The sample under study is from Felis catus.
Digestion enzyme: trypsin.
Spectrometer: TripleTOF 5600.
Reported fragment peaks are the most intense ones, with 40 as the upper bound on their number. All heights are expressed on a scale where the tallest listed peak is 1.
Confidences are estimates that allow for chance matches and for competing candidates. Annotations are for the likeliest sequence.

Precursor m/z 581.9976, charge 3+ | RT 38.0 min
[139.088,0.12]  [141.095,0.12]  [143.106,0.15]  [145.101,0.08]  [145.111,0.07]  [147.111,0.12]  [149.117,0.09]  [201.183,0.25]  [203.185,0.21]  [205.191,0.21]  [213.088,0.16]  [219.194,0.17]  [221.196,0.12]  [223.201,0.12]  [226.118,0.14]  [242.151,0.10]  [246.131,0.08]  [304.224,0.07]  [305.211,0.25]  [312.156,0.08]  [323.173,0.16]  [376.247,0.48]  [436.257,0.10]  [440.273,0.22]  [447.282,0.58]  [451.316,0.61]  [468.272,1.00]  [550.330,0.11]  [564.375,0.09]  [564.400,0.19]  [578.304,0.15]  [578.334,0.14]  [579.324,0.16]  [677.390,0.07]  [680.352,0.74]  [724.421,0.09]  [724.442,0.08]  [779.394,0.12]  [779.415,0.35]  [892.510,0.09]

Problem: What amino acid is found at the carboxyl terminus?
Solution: Lysine, i.e. K.

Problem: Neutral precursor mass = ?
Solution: In daltons, 1742.971, from (m/z − 1.00728) × 3.

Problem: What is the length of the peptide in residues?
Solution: 9 residues long.

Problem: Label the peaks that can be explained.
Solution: 451.32 [y(1)] | 564.40 [y(2)] | 724.44 [y(3)] | 468.27 [b(1)] | 680.35 [b(3)] | 779.42 [b(4)] | 892.51 [b(5)] | 440.27 [a(1)] | 312.16 [int PDV] | 305.21 [intact tag]

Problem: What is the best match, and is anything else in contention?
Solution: [+304.2054]-YPDVLQC[+57.0215]LK[+304.2054], 0.99